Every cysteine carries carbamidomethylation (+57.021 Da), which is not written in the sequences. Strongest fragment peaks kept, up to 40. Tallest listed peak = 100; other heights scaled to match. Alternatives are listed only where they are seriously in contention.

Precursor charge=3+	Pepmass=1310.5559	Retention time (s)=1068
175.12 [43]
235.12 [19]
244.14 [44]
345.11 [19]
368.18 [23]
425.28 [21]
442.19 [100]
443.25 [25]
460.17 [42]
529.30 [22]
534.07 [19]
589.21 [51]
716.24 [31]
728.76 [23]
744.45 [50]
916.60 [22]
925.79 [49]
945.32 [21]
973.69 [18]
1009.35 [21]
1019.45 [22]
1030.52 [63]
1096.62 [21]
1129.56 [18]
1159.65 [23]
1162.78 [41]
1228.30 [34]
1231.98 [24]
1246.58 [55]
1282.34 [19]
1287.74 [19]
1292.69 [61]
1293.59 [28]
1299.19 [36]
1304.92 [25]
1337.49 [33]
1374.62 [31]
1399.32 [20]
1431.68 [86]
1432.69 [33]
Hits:
1. DQDTFHPSGGSHTTHGSESDGHSHGSQEGGANTTSGPIR, 0.90
Formula: C157H233N55O65 | Error: -4.0 ppm | Matched intensity: 56% | Bond coverage: 13 of 38 | Observed mass: 3928.646 Da | Order taken from the database: D1-Q2, D3-T4, F5-T13, H15-D20, G21-H24, G29-T34, G36-I38
Peak identities: {"175.12": "y1", "442.19": "y4", "529.30": "y5", "1030.52": "y11", "1159.65": "y12", "1287.74": "y13", "1374.62": "y14", "1431.68": "y15", "925.79": "y19++", "1231.98": "y25++", "1282.34": "y26++", "244.14": "b2", "460.17": "b4", "368.18": "y3-NH3", "425.28": "y4-NH3", "589.21": "b5-H2O", "916.60": "y9 or y19-H2O++", "1304.92": "p-H2O+++", "443.25": "y4 isotope", "1432.69": "y15 isotope"}

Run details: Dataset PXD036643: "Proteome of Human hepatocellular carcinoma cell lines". Species of origin: Homo sapiens. Cells lysed in T-PER with sonication, FASP trypsin digestion, high-pH reversed-phase tip fractionation into six fractions; nanoLC C18 80-min gradient on Orbitrap Fusion Lumos, DDA with HCD and ion-trap MS2. Recorded for this sample: run type: fraction series; strain: HCCLM3; material: cultured cells; health: hepatocellular carcinoma; medium: DMEM with 10% fetal bovine serum; extract: whole-cell lysate tryptic peptides, high-pH reversed-phase fractionated; fraction: 1. Protease for the digest: trypsin. Fragmented by HCD. Fragment m/z values are accurate only to about 0.5.